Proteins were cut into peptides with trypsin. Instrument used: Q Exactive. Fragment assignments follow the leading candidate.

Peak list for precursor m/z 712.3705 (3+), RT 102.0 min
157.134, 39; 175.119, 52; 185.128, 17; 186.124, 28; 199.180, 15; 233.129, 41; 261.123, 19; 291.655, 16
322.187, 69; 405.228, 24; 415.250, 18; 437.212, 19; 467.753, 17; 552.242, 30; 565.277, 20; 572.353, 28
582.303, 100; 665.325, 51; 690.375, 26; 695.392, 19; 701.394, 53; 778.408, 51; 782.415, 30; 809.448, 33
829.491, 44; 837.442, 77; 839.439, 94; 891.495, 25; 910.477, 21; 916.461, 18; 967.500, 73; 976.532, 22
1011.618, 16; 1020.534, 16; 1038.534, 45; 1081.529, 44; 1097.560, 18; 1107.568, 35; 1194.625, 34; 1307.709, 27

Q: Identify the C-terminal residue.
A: R, that is, arginine.

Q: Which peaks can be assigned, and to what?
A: y1 175.119 | PY-CO internal 233.129 | PY internal 261.123 | y4++ 291.655 | y2 322.187 | b7++ 467.753 | y4-NH3 565.277 | y4 582.303 | b5 690.375 | y5 695.392 | y6 782.415 | a6 809.448 | b6 837.442 | y7 839.439 | y8 910.477 | y9 967.500 | y10-H2O 1020.534 | y10 1038.534 | b8 1097.560

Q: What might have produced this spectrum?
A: LRLFC[Carbamidomethyl]FPYAGAGSLPYFR
Assignment confidence: firm

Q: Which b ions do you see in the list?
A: b5, b6, b7 and b8.

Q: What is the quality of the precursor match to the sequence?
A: Calc. m/z 712.3680, error +3.5 ppm.

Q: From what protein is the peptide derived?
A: Thioesterase (MXAN_4290, Q1D4F8), residues 26 to 43.